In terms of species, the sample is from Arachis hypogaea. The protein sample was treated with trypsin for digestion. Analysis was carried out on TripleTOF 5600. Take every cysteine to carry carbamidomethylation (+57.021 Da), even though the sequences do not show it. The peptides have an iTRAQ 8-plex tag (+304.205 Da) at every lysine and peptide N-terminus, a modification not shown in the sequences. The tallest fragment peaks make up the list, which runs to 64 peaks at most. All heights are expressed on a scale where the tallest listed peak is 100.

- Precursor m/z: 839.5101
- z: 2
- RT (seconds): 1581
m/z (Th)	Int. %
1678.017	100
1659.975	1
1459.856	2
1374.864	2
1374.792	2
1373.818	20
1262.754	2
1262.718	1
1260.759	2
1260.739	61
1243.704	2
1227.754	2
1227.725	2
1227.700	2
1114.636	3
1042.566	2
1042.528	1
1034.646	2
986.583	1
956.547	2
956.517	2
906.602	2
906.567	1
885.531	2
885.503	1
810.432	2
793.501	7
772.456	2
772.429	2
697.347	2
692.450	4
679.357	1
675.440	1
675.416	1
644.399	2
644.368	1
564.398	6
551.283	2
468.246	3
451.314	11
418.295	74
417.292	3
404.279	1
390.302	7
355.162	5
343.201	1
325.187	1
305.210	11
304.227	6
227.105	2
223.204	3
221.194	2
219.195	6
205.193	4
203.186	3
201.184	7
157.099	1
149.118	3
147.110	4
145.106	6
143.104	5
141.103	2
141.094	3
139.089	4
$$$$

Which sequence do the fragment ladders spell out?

Precursor neutral mass is 1677.006 Da (m/z 839.5101, charge state 2+).

From a start of water plus a proton (19.018), the y ions read from the C-terminal end:
y1 451.314: +432.296 = K(+304.21)
y2 564.398: +113.084 = L/I
y3 692.450: +128.052 = Q
y4 793.501: +101.051 = T
y5 906.602: +113.101 = L/I
y6 1034.646: +128.044 = Q
y8 1260.739: +226.093 = possibly E + P (order not shown)
Gap from the last y ion to MH+: 417.27 = L/I with the terminal +304.21

Start at 1.007 (a proton) and follow the b series from the N-terminus:
b1 418.295: +417.288 = L/I with the terminal +304.21
b3 644.399: +226.104 = possibly E + P (order not shown)
b4 772.456: +128.057 = Q
b5 885.531: +113.075 = L/I
b6 986.583: +101.052 = T
b7 1114.636: +128.053 = Q
b8 1227.725: +113.089 = L/I
Last b -> MH+ - H2O (whole peptide): 432.28 = K(+304.21)

Combined: L<226.104>QLTQLK. These steps give only the mass of each gap. Leu and Ile weigh the same, so both are written L.

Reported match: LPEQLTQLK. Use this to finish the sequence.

- PE: calculated 226.095, observed 226.104
The whole peptide comes to 1677.029 Da, against 1677.006 measured.

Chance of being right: 0.99
Marked peaks: 305.21 = cleaved tag, 355.16 = int(PEQ), 390.30 = a(1), 418.30 = b(1), 451.31 = y(1), 468.25 = int(PEQL), 564.40 = y(2), 644.40 = b(3), 675.44 = y(3)-NH3, 692.45 = y(3), 697.35 = int(PEQLTQ), 772.46 = b(4), 793.50 = y(4), 885.53 = b(5), 906.60 = y(5), 986.58 = b(6), 1034.65 = y(6), 1114.64 = b(7), 1227.73 = b(8), 1243.70 = y(8)-NH3, 1260.74 = y(8)